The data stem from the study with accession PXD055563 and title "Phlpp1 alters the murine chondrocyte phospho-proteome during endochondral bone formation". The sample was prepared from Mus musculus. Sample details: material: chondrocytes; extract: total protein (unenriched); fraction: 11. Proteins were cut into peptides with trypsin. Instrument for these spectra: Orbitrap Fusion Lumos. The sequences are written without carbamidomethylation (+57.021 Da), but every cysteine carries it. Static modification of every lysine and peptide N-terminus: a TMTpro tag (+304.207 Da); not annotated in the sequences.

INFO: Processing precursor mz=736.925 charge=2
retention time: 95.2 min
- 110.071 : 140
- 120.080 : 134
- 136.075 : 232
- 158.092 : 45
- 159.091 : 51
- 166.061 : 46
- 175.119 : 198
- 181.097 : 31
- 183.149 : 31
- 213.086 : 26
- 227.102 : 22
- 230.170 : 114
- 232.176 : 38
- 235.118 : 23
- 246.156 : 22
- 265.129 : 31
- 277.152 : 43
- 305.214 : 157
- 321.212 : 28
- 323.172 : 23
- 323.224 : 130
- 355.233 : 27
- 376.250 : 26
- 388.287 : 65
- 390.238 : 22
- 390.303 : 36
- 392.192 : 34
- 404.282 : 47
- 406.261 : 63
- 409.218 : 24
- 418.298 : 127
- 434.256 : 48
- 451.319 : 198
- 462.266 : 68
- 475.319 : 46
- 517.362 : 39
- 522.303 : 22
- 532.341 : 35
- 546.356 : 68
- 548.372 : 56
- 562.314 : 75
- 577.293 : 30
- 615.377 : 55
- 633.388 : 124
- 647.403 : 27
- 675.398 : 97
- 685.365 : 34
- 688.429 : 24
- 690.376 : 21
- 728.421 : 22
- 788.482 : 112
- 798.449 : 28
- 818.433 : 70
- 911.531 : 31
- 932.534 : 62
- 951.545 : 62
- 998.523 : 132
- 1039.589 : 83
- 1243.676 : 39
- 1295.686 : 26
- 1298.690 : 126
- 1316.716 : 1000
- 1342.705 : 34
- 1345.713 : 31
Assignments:
175.119	y(1)
246.156	y(2)
409.218	y(3)
522.303	y(4)
685.365	y(5)
798.449	y(6)
911.531	y(7)
1039.589	y(8)
434.256	b(1)
562.314	b(2)
675.398	b(3)
788.482	b(4)
951.545	b(5)
158.092	y(1)-NH3
392.192	y(3)-NH3
406.261	a(1)
647.403	a(3)
355.233	int QLL
390.238	int LLY
136.075	immonium Y
305.214	intact tag
Call: EQLLYLYAR (0.99)
Mods: only the fixed ones
Theoretical neutral mass: 1471.8360 Da
Explained intensity: 29%
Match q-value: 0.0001
Source protein: Acyl-CoA-binding domain-containing protein 6 (Acbd6, Q9D061)
Organism: Mus musculus
Measured neutral mass: 1471.835 Da